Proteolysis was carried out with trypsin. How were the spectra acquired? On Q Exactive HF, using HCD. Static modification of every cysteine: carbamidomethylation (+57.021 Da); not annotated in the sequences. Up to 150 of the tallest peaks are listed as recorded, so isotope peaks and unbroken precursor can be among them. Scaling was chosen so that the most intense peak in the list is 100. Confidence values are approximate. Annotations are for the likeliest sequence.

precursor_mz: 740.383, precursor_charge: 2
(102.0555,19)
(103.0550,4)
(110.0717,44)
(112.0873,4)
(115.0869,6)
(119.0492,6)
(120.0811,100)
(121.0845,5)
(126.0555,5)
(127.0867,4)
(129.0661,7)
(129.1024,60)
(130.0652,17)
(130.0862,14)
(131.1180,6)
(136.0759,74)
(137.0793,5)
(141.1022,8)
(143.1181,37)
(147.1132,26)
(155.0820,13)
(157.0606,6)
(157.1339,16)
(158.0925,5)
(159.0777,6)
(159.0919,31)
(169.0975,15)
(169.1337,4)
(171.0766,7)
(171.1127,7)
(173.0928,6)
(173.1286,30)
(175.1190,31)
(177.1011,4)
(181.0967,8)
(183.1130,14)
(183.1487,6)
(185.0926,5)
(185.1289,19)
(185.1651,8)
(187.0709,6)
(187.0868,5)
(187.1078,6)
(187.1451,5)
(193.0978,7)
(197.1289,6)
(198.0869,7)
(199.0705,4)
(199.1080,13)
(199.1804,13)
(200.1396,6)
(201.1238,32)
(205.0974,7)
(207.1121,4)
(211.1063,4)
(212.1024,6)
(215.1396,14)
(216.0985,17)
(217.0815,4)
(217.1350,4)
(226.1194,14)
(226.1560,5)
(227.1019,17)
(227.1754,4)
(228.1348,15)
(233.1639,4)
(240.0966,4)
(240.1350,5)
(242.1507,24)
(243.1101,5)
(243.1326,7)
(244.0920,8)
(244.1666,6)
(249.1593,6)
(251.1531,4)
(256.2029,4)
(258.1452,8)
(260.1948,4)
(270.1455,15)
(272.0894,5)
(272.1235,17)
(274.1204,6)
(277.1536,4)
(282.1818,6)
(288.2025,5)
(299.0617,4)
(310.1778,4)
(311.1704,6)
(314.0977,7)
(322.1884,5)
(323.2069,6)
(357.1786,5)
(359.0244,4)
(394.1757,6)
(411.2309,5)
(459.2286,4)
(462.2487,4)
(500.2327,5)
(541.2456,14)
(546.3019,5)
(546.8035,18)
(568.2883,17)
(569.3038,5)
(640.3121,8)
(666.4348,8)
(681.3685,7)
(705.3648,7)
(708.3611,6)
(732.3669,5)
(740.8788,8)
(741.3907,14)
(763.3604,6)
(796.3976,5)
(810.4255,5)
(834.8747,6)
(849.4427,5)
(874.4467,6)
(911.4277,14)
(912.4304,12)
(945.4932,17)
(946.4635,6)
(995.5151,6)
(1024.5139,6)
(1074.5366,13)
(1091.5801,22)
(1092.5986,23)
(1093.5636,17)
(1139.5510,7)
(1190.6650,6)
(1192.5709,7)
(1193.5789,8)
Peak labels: 147.1132: y_1, 394.1757: y_3, 541.2456: y_4, 640.3121: y_5, 796.3976: y_7, 911.4277: y_8, 1024.5139: y_9, 1139.5510: y_10, 185.1289: b_2, 242.1507: b_3, 129.1024: y_1-H2O, 130.0862: y_1-NH3, 323.2069: b_4-H2O, 157.1339: a_2, 228.1348: internal AGV, 272.1235: internal GVD, 120.0811: imm F, 121.0845: imm F M+1, 912.4304: y_8 M+1
Peptide: IAGVDIDGVVFCSK
Conf.: 0.99
Modifications: only the fixed ones | Formula: C65H106N16O21S | Calculated monoisotopic mass: 1478.7439 Da | Intensity explained: 26% | Bonds covered: 10 of 13 | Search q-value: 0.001